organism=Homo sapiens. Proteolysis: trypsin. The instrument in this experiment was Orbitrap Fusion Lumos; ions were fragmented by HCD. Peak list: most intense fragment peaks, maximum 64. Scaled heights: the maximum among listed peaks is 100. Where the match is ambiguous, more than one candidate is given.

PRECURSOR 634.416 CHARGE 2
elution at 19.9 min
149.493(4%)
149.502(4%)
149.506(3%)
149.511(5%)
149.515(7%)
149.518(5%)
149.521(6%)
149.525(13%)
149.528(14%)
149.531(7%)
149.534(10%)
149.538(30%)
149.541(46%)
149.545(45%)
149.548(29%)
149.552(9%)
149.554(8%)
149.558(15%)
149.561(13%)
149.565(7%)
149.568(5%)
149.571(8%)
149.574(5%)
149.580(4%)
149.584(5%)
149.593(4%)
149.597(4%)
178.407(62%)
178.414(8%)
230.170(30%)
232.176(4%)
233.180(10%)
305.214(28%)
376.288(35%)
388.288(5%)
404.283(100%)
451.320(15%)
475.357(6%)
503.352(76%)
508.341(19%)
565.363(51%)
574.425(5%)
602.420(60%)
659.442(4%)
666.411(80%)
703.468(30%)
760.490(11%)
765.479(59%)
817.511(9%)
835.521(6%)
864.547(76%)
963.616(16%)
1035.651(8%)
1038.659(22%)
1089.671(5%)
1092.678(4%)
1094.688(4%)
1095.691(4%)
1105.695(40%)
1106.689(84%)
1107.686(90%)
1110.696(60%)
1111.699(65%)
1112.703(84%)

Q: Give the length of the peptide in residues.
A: Its length is 7 residues.

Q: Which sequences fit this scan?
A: [+304.2071]-VVVTGGK[+304.2071] (0.99)

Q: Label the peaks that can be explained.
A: 404.283 b1 | 666.411 y4 | 503.352 b2 | 864.547 y6 | 602.420 b3 | 765.479 y5 | 565.363 y3 | 376.288 a1 | 703.468 b4 | 305.214 tag ion | 508.341 y2 | 451.320 y1 | 760.490 b5 | 817.511 b6 | 475.357 a2 | 574.425 a3

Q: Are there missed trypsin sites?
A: No, none.

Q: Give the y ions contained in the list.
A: y1, y2, y3, y4, y5 and y6.

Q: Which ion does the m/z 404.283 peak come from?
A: At m/z 404.283 the ion is b1, which denotes the first residue (V), charge 1+.